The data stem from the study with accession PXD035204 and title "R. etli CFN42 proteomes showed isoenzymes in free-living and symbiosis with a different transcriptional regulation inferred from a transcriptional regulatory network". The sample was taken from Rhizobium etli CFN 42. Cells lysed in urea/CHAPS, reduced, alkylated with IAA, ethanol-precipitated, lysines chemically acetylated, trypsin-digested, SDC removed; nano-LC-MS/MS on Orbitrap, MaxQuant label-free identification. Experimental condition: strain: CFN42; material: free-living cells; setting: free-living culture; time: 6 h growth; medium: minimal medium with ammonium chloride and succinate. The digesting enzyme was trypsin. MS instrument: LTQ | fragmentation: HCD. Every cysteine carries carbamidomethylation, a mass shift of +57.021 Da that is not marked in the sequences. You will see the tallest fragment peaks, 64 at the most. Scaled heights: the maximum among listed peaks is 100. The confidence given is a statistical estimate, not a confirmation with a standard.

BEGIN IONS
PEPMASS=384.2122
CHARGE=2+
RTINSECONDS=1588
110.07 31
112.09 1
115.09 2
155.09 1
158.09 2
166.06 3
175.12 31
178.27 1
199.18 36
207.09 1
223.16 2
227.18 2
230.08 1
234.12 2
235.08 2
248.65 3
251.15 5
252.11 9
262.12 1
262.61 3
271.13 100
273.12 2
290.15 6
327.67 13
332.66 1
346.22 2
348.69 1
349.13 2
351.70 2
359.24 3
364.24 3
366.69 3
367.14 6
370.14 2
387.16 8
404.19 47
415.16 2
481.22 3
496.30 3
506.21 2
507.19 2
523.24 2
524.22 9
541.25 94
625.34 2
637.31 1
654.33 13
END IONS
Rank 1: AAEHALR, 55%; else AAEHAIR, 40%
Neutral mass: 766.410 Da
Explained peaks under the best match:
| m/z | ion |
|---|---|
| 110.07 | Imm-H |
| 112.09 | Imm-R-NH3 |
| 115.09 | a2 |
| 158.09 | y1-NH3 |
| 175.12 | y1 |
| 248.65 | y4++ |
| 348.69 | y6++ |
| 359.24 | y3 |
| 496.30 | y4 |
| 625.34 | y5 |